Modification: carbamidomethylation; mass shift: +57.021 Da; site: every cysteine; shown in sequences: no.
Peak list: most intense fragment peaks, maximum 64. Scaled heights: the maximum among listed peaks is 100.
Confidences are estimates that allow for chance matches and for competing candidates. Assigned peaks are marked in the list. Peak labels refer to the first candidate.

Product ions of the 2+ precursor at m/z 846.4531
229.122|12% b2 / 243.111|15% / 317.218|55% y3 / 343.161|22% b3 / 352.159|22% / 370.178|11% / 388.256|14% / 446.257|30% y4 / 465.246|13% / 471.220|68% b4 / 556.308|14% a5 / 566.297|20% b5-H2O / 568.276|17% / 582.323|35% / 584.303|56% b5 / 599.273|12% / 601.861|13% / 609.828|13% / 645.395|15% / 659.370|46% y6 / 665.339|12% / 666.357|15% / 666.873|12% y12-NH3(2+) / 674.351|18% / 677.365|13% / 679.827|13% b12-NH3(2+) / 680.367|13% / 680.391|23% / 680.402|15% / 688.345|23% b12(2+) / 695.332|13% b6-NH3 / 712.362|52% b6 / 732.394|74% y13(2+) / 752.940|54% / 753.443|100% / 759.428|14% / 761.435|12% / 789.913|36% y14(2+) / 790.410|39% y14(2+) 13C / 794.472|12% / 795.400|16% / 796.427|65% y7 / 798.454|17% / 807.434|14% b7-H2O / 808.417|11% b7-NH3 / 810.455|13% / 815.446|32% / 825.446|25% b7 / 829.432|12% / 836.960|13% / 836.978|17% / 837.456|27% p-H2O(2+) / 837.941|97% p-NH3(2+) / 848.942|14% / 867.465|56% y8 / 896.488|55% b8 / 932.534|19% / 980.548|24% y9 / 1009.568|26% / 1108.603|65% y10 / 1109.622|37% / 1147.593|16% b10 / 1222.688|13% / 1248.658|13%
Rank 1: LDNQIQIAHNVEIGK, 0.99
Formula: C73H122N22O24
Calculated monoisotopic mass: 1690.9002 Da
Error: -5.1 ppm
Explained intensity: 59%
Bonds covered: 12 of 14
Precursor neutral mass: 1690.892 Da

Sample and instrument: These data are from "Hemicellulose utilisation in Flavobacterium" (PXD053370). Taxonomy: Flavobacterium sp. F52. Sample conditions: material: whole cells; medium: minimal A medium with glucose. Digestion of the proteins employed trypsin. MS instrument: Orbitrap Fusion.